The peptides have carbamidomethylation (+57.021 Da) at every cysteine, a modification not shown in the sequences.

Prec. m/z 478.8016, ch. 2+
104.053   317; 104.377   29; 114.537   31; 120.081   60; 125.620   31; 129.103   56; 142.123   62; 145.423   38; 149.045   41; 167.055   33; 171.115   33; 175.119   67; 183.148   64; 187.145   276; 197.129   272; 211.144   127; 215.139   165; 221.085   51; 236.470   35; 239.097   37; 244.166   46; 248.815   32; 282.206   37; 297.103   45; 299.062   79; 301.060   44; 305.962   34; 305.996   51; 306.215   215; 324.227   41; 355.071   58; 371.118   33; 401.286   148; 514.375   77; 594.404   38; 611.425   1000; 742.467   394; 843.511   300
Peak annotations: 104.053 (imm(M)); 175.119 (y1); 183.148 (internal PI-CO); 187.145 (a2); 197.129 (b2-H2O); 211.144 (internal PI); 215.139 (b2); 306.215 (y5^2); 324.227 (internal PII); 401.286 (y3); 514.375 (y4); 594.404 (y5-NH3); 611.425 (y5); 742.467 (y6); 843.511 (y7)
Proposed peptide: ITMPIILR
Posterior probability: 99%
PTMs: none | Monoisotopic mass: 955.5889 Da | Precursor mass error: -0.2 ppm | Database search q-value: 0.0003 | Protein: Uncharacterized protein (CD630_11700, Q18B34) | Protein positions: 81-88 | Taxon: Clostridioides difficile | Observed mass: 955.589 Da | Residues the ladder does not order: none

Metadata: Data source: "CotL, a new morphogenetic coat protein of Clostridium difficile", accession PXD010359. Organism of origin: Clostridioides difficile 630. Experimental condition: strain: 630; material: spores; extract: total spore proteins, urea 8 M. Proteins were subjected to digestion with trypsin. The instrument was Q Exactive HF, and the fragmentation method was HCD.